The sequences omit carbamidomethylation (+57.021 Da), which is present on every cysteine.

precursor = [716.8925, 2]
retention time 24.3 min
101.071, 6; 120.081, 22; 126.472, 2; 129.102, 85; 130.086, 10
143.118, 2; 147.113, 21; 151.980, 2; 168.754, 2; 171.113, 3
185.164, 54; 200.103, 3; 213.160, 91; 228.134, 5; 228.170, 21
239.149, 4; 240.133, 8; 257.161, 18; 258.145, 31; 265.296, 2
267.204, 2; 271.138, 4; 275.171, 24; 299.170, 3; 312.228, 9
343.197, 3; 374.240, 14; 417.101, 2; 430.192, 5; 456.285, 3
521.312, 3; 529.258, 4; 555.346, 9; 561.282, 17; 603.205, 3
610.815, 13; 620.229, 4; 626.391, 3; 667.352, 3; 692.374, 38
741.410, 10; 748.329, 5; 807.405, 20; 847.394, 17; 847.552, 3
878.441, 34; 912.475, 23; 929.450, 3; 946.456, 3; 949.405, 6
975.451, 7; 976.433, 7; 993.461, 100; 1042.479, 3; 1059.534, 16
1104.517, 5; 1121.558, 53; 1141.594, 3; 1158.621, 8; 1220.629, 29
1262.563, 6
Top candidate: VLVKDADGNFVQK
Chance of being right: 0.99
Close rivals: none close
Elemental formula: C64H105N17O20; Calculated monoisotopic mass: 1431.7722 Da; Matched intensity: 89%; Bond coverage: 11 of 12; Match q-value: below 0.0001; Source protein: aspartyl aminopeptidase (SMACR_08078, A0A8S8ZSI8); Protein positions: 181-193; Protein's organism: Sordaria macrospora; Order taken from the database: G8-N9
Annotated peaks: 993.461 -> y9, 213.160 -> b2, 129.102 -> y1-H2O, 185.164 -> a2, 1121.558 -> y10, 692.374 -> y6, 878.441 -> y8, 258.145 -> y2-NH3, 1220.629 -> y11, 275.171 -> y2, 912.475 -> b9, 120.081 -> Imm-F, 147.113 -> y1, 228.170 -> int. VK, 807.405 -> y7, 257.161 -> y2-H2O, 561.282 -> y10++, 1059.534 -> b10, 374.240 -> y3, 610.815 -> y11++, 130.086 -> y1-NH3, 741.410 -> b7, 312.228 -> b3, 555.346 -> b5, 1158.621 -> b11, 975.451 -> y9-H2O, 976.433 -> y9-NH3, 101.071 -> Imm-Q, 228.134 -> int. VQ, 1104.517 -> y10-NH3, 430.192 -> int. KDAD, 521.312 -> y4, 1141.594 -> b11-NH3, 343.197 -> int. VKD, 667.352 -> y12++, 626.391 -> b6

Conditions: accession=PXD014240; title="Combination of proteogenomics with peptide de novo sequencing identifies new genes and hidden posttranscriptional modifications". The sample was obtained from Sordaria macrospora. Digestion: trypsin.